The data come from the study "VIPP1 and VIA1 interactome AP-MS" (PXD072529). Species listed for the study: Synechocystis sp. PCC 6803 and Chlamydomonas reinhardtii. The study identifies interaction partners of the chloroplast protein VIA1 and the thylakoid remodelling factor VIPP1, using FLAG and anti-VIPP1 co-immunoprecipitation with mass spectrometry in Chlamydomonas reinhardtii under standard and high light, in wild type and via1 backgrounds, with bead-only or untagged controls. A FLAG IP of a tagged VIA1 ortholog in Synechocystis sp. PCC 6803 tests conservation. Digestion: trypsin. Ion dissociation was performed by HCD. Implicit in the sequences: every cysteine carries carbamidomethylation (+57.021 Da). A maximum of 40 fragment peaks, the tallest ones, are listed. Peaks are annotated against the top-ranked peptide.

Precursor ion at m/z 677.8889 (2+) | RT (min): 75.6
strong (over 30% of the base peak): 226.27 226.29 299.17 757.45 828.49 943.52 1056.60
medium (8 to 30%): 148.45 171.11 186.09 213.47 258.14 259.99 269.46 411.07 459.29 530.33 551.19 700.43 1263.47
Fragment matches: {"171.11": "b2", "186.09": "GQ internal", "258.14": "y2-NH3", "299.17": "b3", "459.29": "y4", "530.33": "y5", "700.43": "y7", "757.45": "y8", "828.49": "y9", "943.52": "y10", "1056.60": "y11"}
Best candidate: LGQLDAGGLAALQK - 0.99
Elemental formula: C59H103N17O19
Precursor error: +1.2 ppm
Bond coverage: 8 of 13
Species: Chlamydomonas reinhardtii
Precursor neutral mass: 1353.763 Da